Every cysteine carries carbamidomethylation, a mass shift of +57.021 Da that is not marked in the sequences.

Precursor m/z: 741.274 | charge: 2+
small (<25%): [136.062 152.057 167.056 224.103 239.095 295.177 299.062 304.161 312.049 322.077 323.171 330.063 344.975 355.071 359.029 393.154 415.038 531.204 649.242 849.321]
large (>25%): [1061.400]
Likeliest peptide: S(+79.97)PGVPDAEDDDER (fairly high)
Chemical formula: C55H85N16O30P; Calculated monoisotopic mass: 1480.5355 Da; Share of listed intensity explained: 73%; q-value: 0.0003; Order not fixed by the main ion series: S1-G3, P5-D6, A7-E8, E12-R13
Matched peaks: b3-H3PO4 (224.103) | y2 (304.161) | b3 (322.077) | b4-H3PO4 (323.171) | y9²⁺ (531.204) | y5 (649.242) | y7 (849.321) | y9 (1061.400)

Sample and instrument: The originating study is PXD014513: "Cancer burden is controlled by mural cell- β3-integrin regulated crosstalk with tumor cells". Species of origin: Mus musculus. The study asks how beta3-integrin on mural cells (pericytes) controls paracrine crosstalk with tumor cells. Phosphoproteomes were compared between wild-type and beta3-integrin-null pericytes, and between B16F0 melanoma cells treated for 24 hours with conditioned medium from wild-type or beta3-integrin-null pericytes. Conditions of this sample: extract: TiO2 phosphopeptide enrichment. Enzyme used for proteolysis: trypsin. The experiment used Q Exactive Plus as its mass spectrometer.